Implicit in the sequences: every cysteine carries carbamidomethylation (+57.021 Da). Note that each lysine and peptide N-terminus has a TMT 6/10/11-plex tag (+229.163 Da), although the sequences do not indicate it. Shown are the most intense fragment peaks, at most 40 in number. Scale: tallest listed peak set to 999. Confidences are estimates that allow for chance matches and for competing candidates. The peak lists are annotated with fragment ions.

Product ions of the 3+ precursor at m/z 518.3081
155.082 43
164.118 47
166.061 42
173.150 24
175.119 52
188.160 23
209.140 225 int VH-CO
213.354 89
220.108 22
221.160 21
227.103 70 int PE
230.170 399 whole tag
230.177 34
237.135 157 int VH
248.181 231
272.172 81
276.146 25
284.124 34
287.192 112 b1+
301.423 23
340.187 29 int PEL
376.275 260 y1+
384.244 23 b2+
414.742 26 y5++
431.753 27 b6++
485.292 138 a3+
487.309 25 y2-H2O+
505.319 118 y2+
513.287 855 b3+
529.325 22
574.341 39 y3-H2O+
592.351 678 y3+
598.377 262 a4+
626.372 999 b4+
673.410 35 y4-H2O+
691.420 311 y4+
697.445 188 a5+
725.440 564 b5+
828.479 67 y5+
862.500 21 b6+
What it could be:
  GPELVHVSEK | near certain
Calculated monoisotopic mass: 1551.9026 Da
Mass error: -0.1 ppm
Cleavages seen: 9 of 9
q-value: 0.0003
Measured neutral mass: 1551.902 Da
Order not shown by the fragments: none

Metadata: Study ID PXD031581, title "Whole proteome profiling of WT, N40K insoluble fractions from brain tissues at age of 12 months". The origin of the sample is Mus musculus. The proteins were cleaved with trypsin. How were the spectra acquired? On Q Exactive HF, using HCD.